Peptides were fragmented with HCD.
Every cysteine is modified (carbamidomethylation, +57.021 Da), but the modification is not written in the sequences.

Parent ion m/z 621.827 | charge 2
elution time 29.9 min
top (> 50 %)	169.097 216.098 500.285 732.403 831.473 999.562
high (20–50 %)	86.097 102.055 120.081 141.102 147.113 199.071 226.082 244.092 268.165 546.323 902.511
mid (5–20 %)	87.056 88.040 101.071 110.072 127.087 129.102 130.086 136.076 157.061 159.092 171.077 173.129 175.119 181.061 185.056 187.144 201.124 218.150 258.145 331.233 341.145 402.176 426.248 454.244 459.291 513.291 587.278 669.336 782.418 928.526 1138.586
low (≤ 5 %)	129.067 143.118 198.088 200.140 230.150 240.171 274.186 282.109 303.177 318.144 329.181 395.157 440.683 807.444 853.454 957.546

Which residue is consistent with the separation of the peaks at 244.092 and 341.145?
The match is proline (P): gap 97.053, residue mass 97.053.

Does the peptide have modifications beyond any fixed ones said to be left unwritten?
None.

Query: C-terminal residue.
Lysine (K)

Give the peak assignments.
999.562 = y9; 216.098 = a2; 732.403 = y6; 500.285 = y9++; 169.097 = PA internal; 831.473 = y7; 244.092 = b2; 86.097 = immonium L/I; 226.082 = b2-H2O; 902.511 = y8; 141.102 = PA-CO internal; 268.165 = PAV internal; 546.323 = y5; 102.055 = immonium E; 147.113 = y1; 129.102 = y1-H2O; 87.056 = a1; 218.150 = y2; 101.071 = immonium Q; 130.086 = y1-NH3; 669.336 = PAVWSQ internal; 459.291 = y4; 341.145 = b3; 331.233 = y3; 402.176 = WSQ internal; 201.124 = y2-NH3; 159.092 = immonium W; 454.244 = PAVW internal; 395.157 = b4-NH3; 329.181 = SQL internal; 200.140 = y2-H2O

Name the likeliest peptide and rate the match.
1. NEPAVWSQLAK, probability 99%

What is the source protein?
Clathrin heavy chain 1 (CLTC, Q00610), residues 1103 to 1113.